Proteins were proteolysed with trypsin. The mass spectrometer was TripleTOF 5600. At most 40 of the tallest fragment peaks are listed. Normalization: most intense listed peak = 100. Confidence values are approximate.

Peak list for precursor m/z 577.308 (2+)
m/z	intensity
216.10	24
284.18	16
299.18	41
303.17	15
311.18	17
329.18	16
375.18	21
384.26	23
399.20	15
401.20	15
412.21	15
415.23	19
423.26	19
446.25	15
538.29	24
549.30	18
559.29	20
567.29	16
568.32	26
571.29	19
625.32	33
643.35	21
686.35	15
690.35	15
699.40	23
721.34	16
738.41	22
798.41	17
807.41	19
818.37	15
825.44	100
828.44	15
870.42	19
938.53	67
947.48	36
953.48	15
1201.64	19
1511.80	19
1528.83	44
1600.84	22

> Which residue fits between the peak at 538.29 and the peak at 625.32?
Gap: 87.03 | Match: serine (S) | Residue mass: 87.03

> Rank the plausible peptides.
NTLSLSDYLK
Reliability: 99%
Lower-ranked matches: -

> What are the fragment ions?
825.44 is y7 | 938.53 is y8 | 625.32 is y5 | 538.29 is y4 | 216.10 is b2 | 738.41 is y6 | 807.41 is y7-H2O | 423.26 is y3 | 329.18 is b3

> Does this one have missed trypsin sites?
No site was missed.

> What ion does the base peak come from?
The m/z 825.44 peak is y7, meaning the last 7 residues (SLSDYLK), charge 1+.

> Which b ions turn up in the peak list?
b2 and b3.